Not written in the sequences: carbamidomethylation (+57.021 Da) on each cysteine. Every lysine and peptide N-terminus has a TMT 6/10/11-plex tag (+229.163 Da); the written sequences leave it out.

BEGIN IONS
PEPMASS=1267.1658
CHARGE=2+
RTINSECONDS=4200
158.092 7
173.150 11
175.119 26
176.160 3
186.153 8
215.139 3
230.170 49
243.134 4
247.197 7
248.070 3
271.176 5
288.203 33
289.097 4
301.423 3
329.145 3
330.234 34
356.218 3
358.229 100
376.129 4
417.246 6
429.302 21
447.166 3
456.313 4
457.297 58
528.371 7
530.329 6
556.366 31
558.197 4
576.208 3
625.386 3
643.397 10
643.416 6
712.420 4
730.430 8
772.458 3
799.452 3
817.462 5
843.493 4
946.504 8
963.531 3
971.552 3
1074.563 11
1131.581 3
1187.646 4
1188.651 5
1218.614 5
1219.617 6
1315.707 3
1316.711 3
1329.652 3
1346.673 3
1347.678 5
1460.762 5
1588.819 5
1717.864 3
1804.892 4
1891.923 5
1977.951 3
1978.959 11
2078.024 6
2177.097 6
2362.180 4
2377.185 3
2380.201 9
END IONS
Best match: QVVSSSEQLQSCQAEIIELR
Probability correct: 99%
Not ruled out: -
Modifications: only the fixed ones | Chemical formula: C103[13C]4H182N29[15N]O38S | Mass error: +4.5 ppm | Cleavages seen: 19 of 19 | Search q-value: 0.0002 | Neutral mass: 2532.317 Da | Residues the ladder does not order: none
Explained peaks: 158.092 is y1-NH3, 175.119 is y1, 215.139 is int. EI-CO, 230.170 is whole tag, 243.134 is int. EI, 248.070 is int. SC, 271.176 is y2-NH3, 288.203 is y2, 289.097 is int. CQ, 329.145 is int. QAE, 330.234 is a1, 356.218 is int. EII, 358.229 is b1, 376.129 is int. QSC, 417.246 is y3, 429.302 is a2, 447.166 is int. SCQA, 457.297 is b2, 528.371 is a3, 530.329 is y4, 556.366 is b3, 625.386 is b4-H2O, 643.397 is b4, 643.416 is y5, 712.420 is b5-H2O, 730.430 is b5, 772.458 is y6, 799.452 is b6-H2O, 817.462 is b6, 843.493 is y7, 946.504 is b7, 971.552 is y8, 1074.563 is b8, 1131.581 is y9, 1187.646 is b9, 1188.651 is b9 M+1, 1218.614 is y10, 1219.617 is y10 M+1, 1315.707 is b10, 1316.711 is b10 M+1, 1329.652 is y11-NH3, 1346.673 is y11, 1347.678 is y11 M+1, 1977.951 is y17

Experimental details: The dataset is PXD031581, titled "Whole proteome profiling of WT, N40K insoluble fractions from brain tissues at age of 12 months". Species: Mus musculus. Experimental condition: run type: fraction series; material: hippocampus; time: 12 months of age; extract: RIPA-insoluble fraction (8 M urea, 2% SDS); tmt mix: wild type and N40K transgenic; fraction: 33. Peptides were generated by digestion with trypsin. For these measurements the instrument was Q Exactive HF and fragmentation was done by HCD.